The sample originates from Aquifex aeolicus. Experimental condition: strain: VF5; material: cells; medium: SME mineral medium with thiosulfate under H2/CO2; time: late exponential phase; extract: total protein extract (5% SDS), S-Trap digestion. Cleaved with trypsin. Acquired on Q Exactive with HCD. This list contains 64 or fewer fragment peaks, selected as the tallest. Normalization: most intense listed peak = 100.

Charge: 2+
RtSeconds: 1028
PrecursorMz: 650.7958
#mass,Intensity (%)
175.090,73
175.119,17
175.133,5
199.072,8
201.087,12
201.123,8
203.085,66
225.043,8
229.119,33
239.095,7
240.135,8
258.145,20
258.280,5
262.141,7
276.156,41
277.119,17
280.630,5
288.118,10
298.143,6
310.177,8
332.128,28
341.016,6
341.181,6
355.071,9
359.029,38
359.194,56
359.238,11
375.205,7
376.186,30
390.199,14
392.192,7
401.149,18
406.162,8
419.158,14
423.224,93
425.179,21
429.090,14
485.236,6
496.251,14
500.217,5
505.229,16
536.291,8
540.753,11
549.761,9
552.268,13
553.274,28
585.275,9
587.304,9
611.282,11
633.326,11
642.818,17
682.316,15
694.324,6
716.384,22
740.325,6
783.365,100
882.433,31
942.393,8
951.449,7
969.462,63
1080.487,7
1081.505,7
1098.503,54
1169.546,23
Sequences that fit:
* MAESVTEGHPDK (high)
Formula: C53H85N15O21S; Theoretical neutral mass: 1299.5765 Da; Error: +0.4 ppm; Backbone bonds with an ion: 10 of 11; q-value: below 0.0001; From protein: S-adenosylmethionine synthase (metK, O67222); Taxon: Aquifex aeolicus
Fragment ions:
175.090: a2
201.087: internal AE
201.123: internal VT
203.085: b2
262.141: y2
288.118: internal AES
332.128: b3
341.181: y3-H2O
359.194: y3
401.149: b4-H2O
419.158: b4
425.179: internal TEGH
485.236: y9(2+)
496.251: y4
500.217: b5-H2O
540.753: y10-H2O(2+)
549.761: y10(2+)
553.274: y5
585.275: y11(2+)
682.316: y6
783.365: y7
882.433: y8
942.393: b9
951.449: y9-H2O
969.462: y9
1080.487: y10-H2O
1098.503: y10
1169.546: y11